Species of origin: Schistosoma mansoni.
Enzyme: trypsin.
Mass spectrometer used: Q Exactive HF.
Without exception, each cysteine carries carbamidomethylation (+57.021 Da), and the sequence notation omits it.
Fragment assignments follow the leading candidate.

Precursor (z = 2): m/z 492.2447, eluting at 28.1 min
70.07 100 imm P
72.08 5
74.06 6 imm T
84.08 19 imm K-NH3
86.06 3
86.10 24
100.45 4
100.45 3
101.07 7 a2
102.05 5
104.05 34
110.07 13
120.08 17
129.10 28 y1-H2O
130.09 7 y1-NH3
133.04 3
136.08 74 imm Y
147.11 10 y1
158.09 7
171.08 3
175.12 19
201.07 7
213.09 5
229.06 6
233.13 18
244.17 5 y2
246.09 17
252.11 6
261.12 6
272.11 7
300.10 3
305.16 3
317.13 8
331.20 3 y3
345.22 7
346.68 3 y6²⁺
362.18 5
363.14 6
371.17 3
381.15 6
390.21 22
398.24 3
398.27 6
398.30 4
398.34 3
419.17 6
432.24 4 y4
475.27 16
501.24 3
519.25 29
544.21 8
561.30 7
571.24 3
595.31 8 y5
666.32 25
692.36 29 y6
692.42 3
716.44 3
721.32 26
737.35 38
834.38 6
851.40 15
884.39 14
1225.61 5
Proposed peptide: GAYPYTSPK
Est. probability: 0.99
Other candidates: none
Modifications: none; Calculated mass: 982.4760 Da; Backbone bonds with an ion: 6 of 8; Observed mass: 982.475 Da
Likely interfering peptide: MNAFEGGTR (2+), giving y1 175.12, b2 246.09, b3 317.13, y4 390.21, y5 519.25, y6 666.32, y7 737.35, y8 851.40